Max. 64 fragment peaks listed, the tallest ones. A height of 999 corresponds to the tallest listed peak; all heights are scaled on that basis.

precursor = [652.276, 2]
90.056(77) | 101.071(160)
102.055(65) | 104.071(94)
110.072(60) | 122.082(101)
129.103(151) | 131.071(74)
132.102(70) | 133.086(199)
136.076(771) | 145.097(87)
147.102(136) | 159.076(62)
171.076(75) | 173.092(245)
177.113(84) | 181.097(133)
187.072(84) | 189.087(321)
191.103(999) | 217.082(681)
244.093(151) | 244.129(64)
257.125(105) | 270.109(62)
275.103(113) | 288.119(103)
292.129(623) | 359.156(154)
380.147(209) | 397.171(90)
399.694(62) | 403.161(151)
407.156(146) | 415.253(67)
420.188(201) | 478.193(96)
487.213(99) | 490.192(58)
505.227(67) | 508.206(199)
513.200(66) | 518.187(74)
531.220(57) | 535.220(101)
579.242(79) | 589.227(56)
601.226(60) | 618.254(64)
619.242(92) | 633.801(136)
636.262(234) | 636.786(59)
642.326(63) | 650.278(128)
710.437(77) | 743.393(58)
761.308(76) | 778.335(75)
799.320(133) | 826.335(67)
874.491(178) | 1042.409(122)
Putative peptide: SEYQQYQDATA
Certainty: very strong
Elemental formula: C55H78N14O23
Monoisotopic mass: 1302.5364 Da
Explained intensity: 69%
Bonds covered: 8 of 10
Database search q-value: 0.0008
Precursor neutral mass: 1302.537 Da
Assignments: 90.056: y1+ | 191.103: y2+ | 505.227: y5+ | 217.082: b2+ | 380.147: b3+ | 508.206: b4+ | 636.262: b5+ | 799.320: b6+ | 1042.409: b8+ | 173.092: y2-H2O+ | 244.129: y3-H2O+ | 359.156: y4-H2O+ | 487.213: y5-H2O+ | 650.278: y6-H2O+ | 778.335: y7-H2O+ | 490.192: b4-H2O+ | 618.254: b5-H2O+ | 619.242: b5-NH3+ | 189.087: a2+ | 159.076: DA-CO internal | 187.072: DA internal | 244.093: QD internal | 257.125: QQ internal | 270.109: DAT-H2O internal | 288.119: DAT internal | 292.129: YQ internal | 407.156: YQD internal | 420.188: YQQ internal | 478.193: YQDA internal | 101.071: Imm-Q | 102.055: Imm-E | 136.076: Imm-Y

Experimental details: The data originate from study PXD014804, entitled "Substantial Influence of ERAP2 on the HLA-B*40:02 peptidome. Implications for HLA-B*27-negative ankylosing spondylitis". Species sampled: Homo sapiens. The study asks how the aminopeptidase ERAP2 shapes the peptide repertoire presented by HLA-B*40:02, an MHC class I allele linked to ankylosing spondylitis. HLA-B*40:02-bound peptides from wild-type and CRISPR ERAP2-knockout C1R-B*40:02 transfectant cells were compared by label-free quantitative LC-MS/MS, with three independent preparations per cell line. Recorded for this sample: strain: HMy2.C1R transfected with HLA-B*40:02; material: B lymphoblastoid cells; extract: HLA class I-bound peptides (W6/32 immunoaffinity, acid elution). Take into account that no protease digestion was applied to these peptides. Which instrument and fragmentation? Q Exactive and HCD.